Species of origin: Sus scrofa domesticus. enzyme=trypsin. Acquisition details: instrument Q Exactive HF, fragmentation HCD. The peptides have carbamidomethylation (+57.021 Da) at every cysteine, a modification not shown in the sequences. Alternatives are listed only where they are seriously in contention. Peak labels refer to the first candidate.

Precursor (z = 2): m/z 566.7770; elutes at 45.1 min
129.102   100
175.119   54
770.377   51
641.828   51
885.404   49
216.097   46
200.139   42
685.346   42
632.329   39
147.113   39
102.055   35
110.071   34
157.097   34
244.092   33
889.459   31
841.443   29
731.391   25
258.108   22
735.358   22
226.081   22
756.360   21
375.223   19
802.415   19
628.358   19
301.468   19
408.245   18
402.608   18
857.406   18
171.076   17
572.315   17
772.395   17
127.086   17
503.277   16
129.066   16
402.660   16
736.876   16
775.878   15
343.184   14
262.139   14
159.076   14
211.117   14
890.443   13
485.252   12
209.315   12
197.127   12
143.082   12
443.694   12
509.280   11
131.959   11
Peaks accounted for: 147.113 [y1], 262.139 [y2], 375.223 [y3], 503.277 [y4], 731.391 [y6], 889.459 [y8], 244.092 [b2], 129.102 [y1-H2O], 226.081 [b2-H2O], 216.097 [a2], 102.055 [Imm-E]
Sequences that fit: {"NESAVEQIDK": 0.99}
Mods: none | Mass error: -1.2 ppm | Intensity explained: 30% | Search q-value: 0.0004